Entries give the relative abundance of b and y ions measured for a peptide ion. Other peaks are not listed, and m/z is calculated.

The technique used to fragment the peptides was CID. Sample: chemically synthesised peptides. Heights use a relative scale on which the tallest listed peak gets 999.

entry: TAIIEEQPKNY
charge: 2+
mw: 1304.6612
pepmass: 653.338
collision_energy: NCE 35
mass: [521.272, 785.404, 907.416, 562.801, 1020.500, 1010.552, 567.295, 286.176, 778.373, 528.303, 296.124, 399.260, 1133.584, 1124.595, 510.753, 424.219, 657.345, 505.779, 882.457]
intensity: [999, 619, 380, 360, 350, 260, 250, 210, 190, 130, 120, 120, 120, 110, 80, 60, 40, 30, 30]
label: ["y4", "b7", "y7", "b10^2", "y8", "b9", "y9^2", "b3", "y6", "b5", "y2", "b4", "y9", "b10", "y8^2", "y3", "b6", "b9^2", "b8"]

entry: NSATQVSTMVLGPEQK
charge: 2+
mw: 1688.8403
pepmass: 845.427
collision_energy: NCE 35
mass: [558.288, 1089.561, 1132.567, 671.372, 501.267, 1189.588, 1019.483, 770.441, 1002.529, 1188.629, 601.294, 901.481, 502.226, 1316.688, 920.414, 1417.736, 1543.742, 789.374, 374.167, 688.326, 1415.683, 275.171, 273.119, 658.848, 744.890, 788.406, 709.371, 1488.773]
intensity: [999, 659, 549, 519, 420, 420, 270, 250, 230, 230, 150, 140, 130, 90, 80, 70, 60, 50, 40, 40, 40, 30, 20, 20, 20, 20, 10, 10]
label: ["y5", "y10", "b11", "y6", "y4", "b12", "b10", "y7", "y9", "y11", "b6", "y8", "b5", "y12", "b9", "y13", "b15", "b8", "b4", "b7", "b14", "y2", "b3", "y12^2", "y14^2", "y15^2", "y13^2", "y14"]

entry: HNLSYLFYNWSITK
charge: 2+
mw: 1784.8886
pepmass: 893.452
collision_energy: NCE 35
mass: [875.441, 1058.531, 1171.615, 1421.710, 728.373, 911.462, 1534.794, 1334.678, 748.399, 820.399, 1648.837, 615.289, 1338.627, 634.356, 1038.504, 1152.547, 1538.743, 711.359, 448.277, 452.225, 769.875, 365.193, 713.333, 1639.790, 669.817, 1425.659, 252.109, 361.245, 519.756, 576.777, 586.311, 667.843, 824.922, 438.224, 456.235, 529.769, 767.901]
intensity: [999, 494, 326, 326, 315, 284, 284, 168, 147, 137, 137, 105, 105, 95, 84, 84, 84, 74, 63, 63, 53, 42, 42, 42, 32, 32, 21, 21, 21, 21, 21, 21, 21, 11, 11, 11, 11]
label: ["b7", "y8", "y9", "y11", "b6", "y7", "y12", "y10", "y6", "b13^2", "y13", "b5", "b10", "y5", "b8", "b9", "b12", "y11^2", "y4", "b4", "b12^2", "b3", "b11^2", "b13", "b10^2", "b11", "b2", "y3", "b8^2", "b9^2", "y9^2", "y10^2", "y13^2", "b7^2", "y7^2", "y8^2", "y12^2"]

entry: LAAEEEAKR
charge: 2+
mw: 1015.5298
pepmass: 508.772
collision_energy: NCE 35
mass: [416.712, 832.416, 452.230, 632.336, 503.294, 761.379, 175.119, 185.128, 374.251, 381.193, 256.166, 385.208, 252.150, 842.425, 903.453, 303.214, 643.293, 714.330]
intensity: [999, 571, 507, 365, 238, 238, 111, 111, 111, 111, 79, 79, 48, 48, 48, 32, 32, 32]
label: ["y7^2", "y7", "y8^2", "y5", "y4", "y6", "y1", "b2", "y3", "y6^2", "b3", "b4", "y4^2", "b8", "y8", "y2", "b6", "b7"]

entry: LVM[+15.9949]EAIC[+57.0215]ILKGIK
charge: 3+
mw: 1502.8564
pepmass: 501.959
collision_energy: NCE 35
mass: [646.359, 695.893, 572.842, 213.160, 472.802, 360.195, 416.260, 508.320, 558.397, 560.275, 831.512]
intensity: [999, 120, 90, 60, 30, 20, 20, 10, 10, 10, 10]
label: ["y11^2", "y12^2", "y10^2", "b2", "y8^2", "b3", "y7^2", "y9^2", "y5", "b5", "y7"]

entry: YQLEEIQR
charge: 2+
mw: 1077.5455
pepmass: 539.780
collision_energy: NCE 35
mass: [787.431, 292.129, 674.347, 405.213, 416.262, 303.178, 458.248, 545.304, 337.677, 663.298, 904.441, 175.119, 394.219, 776.383]
intensity: [999, 529, 280, 140, 70, 60, 50, 40, 30, 30, 30, 20, 20, 20]
label: ["y6", "b2", "y5", "b3", "y3", "y2", "y7^2", "y4", "y5^2", "b5", "b7", "y1", "y6^2", "b6"]

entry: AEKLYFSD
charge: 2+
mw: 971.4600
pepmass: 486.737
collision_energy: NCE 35
mass: [772.388, 605.329, 752.398, 442.266, 368.145, 221.077, 839.430, 201.087, 420.219, 531.209, 644.293, 329.182, 451.219, 221.637, 901.430, 386.697, 376.703]
intensity: [999, 849, 849, 833, 749, 516, 466, 366, 350, 350, 266, 150, 100, 50, 50, 33, 17]
label: ["y6", "b5", "b6", "b4", "y3", "y2", "b7", "b2", "b7^2", "y4", "y5", "b3", "y7^2", "b4^2", "y7", "y6^2", "b6^2"]